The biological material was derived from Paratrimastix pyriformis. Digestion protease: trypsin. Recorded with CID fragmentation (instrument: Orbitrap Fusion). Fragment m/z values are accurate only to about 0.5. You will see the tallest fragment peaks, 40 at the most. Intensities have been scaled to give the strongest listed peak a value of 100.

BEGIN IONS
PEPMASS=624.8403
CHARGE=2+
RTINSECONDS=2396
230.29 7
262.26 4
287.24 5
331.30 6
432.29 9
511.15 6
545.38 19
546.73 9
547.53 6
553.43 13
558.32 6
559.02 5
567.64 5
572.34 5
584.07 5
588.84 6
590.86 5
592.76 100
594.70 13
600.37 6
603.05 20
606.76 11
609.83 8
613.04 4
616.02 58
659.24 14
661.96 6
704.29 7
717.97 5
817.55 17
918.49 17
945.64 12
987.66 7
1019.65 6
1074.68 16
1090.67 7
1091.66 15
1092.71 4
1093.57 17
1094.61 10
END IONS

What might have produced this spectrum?
(+229.16)-TTLNSAQER [0.99]

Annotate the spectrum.
704.29  y6+
918.49  y8+
331.30  b1+
545.38  b3+
659.24  b4+
945.64  b7+
1074.68  b8+
572.34  y5-H2O+
432.29  y3+ or b2+
817.55  y7+ or b6+
616.02  p-H2O++

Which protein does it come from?
E3 ubiquitin-protein ligase (PAPYR_5673, A0ABQ8UGX6), residues 4532 to 4540.